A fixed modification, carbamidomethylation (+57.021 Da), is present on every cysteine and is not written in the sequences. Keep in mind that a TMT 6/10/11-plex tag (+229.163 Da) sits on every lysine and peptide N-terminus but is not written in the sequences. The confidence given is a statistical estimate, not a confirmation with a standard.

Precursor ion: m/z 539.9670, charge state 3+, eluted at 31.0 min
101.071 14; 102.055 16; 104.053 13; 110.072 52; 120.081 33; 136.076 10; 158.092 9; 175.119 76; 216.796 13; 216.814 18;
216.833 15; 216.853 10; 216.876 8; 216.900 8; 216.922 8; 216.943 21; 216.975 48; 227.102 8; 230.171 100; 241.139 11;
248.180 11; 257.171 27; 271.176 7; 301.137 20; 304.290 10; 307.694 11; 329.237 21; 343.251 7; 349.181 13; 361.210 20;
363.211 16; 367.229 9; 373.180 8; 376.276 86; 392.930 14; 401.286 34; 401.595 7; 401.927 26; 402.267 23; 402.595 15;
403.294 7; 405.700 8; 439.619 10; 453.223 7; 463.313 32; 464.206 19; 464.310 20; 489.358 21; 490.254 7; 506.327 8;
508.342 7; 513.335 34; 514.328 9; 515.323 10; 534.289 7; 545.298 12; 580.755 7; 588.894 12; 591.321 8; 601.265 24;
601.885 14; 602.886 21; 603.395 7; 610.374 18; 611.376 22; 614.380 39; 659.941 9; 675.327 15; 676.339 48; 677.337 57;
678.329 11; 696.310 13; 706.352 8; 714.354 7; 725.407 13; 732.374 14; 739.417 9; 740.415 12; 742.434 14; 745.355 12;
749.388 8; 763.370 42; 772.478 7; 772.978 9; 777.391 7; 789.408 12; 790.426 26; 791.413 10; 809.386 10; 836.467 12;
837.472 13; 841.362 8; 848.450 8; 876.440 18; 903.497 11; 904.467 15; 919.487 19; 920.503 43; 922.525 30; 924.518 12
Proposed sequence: MPSMSIQTHK
ID confidence: 0.99
Elemental formula: C64[13C]8H122N16[15N]2O19S2 | Theoretical neutral mass: 1616.8784 Da | Matched intensity: 32% | Bond coverage: 8 of 9 | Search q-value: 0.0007 | Protein: AHNAK nucleoprotein (Ahnak, A0ABK0LFP9) | Location: 1718-1727 | Measured neutral mass: 1616.879 Da | Order not shown by the fragments: P2-S3
Assigned peaks: 101.071 is Imm-Q, 104.053 is Imm-M, 110.072 is Imm-H, 230.171 is intact tag, 257.171 is y2++, 307.694 is y3++, 361.210 is b1, 363.211 is y4-NH3++, 376.276 is y1, 513.335 is y2, 534.289 is prec-NH3+++, 545.298 is b3, 614.380 is y3, 676.339 is b4, 725.407 is y4-NH3, 742.434 is y4, 745.355 is b5-H2O, 763.370 is b5, 876.440 is b6

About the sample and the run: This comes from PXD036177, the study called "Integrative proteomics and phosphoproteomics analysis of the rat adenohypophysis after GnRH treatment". Sample: Rattus norvegicus. The proteins had been digested by trypsin. Acquired on Q Exactive HF with HCD.